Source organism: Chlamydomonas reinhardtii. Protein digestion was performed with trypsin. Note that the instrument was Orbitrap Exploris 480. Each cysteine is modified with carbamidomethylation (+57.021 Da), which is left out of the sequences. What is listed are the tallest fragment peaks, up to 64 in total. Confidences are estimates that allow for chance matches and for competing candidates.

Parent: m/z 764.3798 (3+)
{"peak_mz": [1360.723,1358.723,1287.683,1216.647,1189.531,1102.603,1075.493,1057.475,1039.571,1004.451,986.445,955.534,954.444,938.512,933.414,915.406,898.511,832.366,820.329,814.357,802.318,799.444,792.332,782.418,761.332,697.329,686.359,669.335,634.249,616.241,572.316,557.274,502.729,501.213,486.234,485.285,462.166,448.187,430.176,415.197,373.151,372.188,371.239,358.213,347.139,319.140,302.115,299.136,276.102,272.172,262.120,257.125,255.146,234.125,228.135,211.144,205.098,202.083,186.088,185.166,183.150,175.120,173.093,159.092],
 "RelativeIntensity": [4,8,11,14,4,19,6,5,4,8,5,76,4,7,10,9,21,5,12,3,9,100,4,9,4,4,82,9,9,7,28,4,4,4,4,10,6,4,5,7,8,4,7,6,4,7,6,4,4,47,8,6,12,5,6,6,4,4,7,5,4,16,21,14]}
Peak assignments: 175.120: y1 | 272.172: y2 | 371.239: y3 | 485.285: y4 | 572.316: y5 | 686.359: y6 | 799.444: y7 | 898.511: y8 | 955.534: y9 | 1102.603: y10 | 1216.647: y11 | 1287.683: y12 | 1358.723: y13 | 173.093: b2 | 448.187: b5 | 634.249: b7 | 820.329: b8 | 933.414: b9 | 1004.451: b10 | 1075.493: b11 | 1189.531: b12 | 255.146: y2-NH3 | 669.335: y6-NH3 | 782.418: y7-NH3 | 938.512: y9-NH3 | 299.136: b4-H2O | 430.176: b5-H2O | 501.213: b6-H2O | 616.241: b7-H2O | 802.318: b8-H2O | 915.406: b9-H2O | 986.445: b10-H2O | 1057.475: b11-H2O | 792.332: a8 | 186.088: internal-AN | 202.083: internal-NS | 205.098: internal-FG | 228.135: internal-IN | 234.125: internal-NF-CO | 257.125: internal-AAN | 262.120: internal-NF | 276.102: internal-SGM | 302.115: internal-DW | 319.140: internal-NFG | 347.139: internal-ASGM | 373.151: internal-ADW | 415.197: internal-DWL | 486.234: internal-ADWL | 159.092: imm W
Suggested sequence: TASGMADWLAANFGVINSNVPR
Reliability: very high, 99%
Not ruled out: -
Molecular formula: C100H155N29O31S; Monoisotopic mass: 2290.1165 Da; Error: +0.5 ppm; Bond coverage: 17 of 21; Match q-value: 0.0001